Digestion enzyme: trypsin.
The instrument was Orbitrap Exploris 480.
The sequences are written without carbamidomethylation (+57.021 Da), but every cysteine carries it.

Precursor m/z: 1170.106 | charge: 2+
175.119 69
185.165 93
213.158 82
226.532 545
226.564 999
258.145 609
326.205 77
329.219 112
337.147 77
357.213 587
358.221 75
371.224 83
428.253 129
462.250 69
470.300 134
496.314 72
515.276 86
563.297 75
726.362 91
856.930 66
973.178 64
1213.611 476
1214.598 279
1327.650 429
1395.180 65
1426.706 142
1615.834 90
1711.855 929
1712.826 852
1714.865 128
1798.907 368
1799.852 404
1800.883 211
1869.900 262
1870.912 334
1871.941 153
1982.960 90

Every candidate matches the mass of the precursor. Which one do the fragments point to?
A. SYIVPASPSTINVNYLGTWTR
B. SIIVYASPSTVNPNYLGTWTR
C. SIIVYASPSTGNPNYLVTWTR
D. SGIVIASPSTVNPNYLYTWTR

(D)

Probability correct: 0.99
Fragment ions: 1711.855: y14, 258.145: b3, 357.213: b4, 1213.611: y9, 1327.650: y10, 1798.907: y15, 1870.912: y16+i, 1869.900: y16, 1426.706: y11, 470.300: b5, 329.219: a4, 726.362: y5, 1982.960: y17, 563.297: y4, 462.250: y3, 175.119: y1